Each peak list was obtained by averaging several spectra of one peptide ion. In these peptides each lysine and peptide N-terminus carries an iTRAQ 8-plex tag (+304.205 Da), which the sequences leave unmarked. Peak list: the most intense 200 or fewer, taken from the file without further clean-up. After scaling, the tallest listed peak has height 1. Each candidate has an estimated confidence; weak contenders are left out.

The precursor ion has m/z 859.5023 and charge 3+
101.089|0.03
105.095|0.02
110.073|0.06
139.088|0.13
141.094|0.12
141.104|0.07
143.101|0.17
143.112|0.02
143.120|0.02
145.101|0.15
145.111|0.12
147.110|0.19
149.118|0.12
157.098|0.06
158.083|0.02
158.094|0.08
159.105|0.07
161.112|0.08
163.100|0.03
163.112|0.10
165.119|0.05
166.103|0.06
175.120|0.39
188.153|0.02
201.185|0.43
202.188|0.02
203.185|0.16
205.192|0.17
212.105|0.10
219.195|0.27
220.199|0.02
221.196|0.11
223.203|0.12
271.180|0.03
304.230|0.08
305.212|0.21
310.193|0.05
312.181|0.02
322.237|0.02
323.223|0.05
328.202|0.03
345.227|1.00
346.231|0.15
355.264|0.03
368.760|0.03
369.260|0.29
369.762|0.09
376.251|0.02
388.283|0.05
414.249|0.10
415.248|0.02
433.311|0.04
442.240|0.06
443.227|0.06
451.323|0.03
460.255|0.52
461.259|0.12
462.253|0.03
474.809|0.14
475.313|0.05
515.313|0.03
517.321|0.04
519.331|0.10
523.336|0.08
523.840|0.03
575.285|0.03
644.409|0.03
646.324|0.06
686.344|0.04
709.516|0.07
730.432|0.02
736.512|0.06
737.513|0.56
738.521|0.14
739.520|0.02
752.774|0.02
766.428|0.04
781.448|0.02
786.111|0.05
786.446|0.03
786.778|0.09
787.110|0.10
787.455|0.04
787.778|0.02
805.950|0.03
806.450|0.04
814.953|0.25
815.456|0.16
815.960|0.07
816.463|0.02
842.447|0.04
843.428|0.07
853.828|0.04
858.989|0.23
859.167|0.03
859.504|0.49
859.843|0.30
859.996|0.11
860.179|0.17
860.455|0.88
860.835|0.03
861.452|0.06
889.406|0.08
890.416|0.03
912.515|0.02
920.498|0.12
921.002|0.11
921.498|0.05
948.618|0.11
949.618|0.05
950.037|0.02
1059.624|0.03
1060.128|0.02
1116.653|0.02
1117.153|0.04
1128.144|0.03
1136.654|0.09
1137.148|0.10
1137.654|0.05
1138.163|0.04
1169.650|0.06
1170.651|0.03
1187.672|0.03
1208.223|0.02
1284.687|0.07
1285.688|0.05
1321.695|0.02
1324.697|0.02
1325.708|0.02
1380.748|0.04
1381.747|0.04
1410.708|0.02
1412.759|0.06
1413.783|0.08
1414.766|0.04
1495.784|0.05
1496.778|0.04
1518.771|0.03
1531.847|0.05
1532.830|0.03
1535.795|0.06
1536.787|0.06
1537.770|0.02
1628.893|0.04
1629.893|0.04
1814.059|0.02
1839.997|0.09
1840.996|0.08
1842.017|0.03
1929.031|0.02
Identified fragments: 175.120 y1; 345.227 y3; 460.255 y4; 575.285 y5; 646.324 y6; 889.406 y8; 1321.695 y9; 1531.847 y11; 766.428 y11^2; 1628.893 y12; 814.953 y12^2; 1839.997 y14; 920.498 y14^2; 737.513 b1; 369.260 b1^2; 948.618 b3; 474.809 b3^2; 523.336 b4^2; 1116.653 b12^2; 158.094 y1-NH3; 271.180 y2-NH3; 328.202 y3-NH3; 442.240 y4-H2O; 443.227 y4-NH3; 805.950 y12-H2O^2; 806.450 y12-NH3^2; 1136.654 b13-NH3^2; 709.516 a1; 853.828 prec-NH3^3; 859.504 prec^3; 212.105 int PN; 305.212 cleaved tag; 346.231 y3 13C; 369.762 b1^2 13C; 461.259 y4 13C; 475.313 b3^2 13C; 523.840 b4^2 13C; 738.521 b1 13C; 739.520 b1 13C2; 815.456 y12^2 13C; 815.960 y12^2 13C2; 816.463 y12^2 13C3; 859.843 prec^3 13C; 860.179 prec^3 13C2; 890.416 y8 13C; 921.002 y14^2 13C; 921.498 y14^2 13C2; 949.618 b3 13C; 1117.153 b12^2 13C; 1137.148 b13-NH3^2 13C; 1137.654 b13-NH3^2 13C2; 1138.163 b13-NH3^2 13C3; 1532.830 y11 13C; 1629.893 y12 13C; 1840.996 y14 13C; 1842.017 y14 13C2
Top candidate: KPNPPIKNEADN[Deamidated]GLR
Conf.: 99%
Competing matches: none
Mods: deamidation on N12
Chemical formula: C92[13C]21H190N31[15N]3O33
Calculated monoisotopic mass: 2575.4850 Da
Backbone bonds with an ion: 10 of 14

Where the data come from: Biological source: Escherichia coli. Fragmentation used: HCD.